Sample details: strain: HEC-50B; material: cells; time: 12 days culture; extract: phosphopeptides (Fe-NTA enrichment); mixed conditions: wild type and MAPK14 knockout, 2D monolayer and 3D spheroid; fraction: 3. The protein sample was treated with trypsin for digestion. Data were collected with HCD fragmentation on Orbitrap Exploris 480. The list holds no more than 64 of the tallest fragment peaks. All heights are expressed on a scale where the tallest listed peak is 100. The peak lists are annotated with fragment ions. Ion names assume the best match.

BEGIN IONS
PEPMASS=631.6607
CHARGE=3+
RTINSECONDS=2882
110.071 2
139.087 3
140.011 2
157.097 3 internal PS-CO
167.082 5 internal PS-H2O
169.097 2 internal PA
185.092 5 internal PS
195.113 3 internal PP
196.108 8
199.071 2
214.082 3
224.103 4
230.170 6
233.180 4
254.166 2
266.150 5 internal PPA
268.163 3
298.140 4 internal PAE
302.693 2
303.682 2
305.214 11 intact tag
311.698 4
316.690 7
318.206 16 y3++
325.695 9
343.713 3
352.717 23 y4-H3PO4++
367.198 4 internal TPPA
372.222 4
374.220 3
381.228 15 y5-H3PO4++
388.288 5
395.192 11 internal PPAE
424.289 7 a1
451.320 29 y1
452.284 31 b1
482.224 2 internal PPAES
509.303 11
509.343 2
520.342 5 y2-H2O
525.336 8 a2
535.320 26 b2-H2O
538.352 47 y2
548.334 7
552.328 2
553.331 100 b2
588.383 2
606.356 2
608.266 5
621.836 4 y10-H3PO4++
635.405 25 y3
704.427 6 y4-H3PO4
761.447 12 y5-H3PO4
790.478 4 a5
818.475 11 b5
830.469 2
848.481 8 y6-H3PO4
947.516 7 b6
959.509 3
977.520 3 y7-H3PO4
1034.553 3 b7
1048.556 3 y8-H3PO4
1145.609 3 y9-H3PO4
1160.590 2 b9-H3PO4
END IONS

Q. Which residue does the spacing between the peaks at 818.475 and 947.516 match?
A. Gap 129.041: glutamate (E), residue mass 129.043.

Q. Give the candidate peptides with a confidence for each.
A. (tmtpro)-FTPPAESGS(ph)PSK(tmtpro) - secure

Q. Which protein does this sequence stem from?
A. Ras-associated and pleckstrin homology domains-containing protein 1 (RAPH1, Q70E73), residues 1004 to 1015.

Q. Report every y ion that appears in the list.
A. y1, y2 and y3.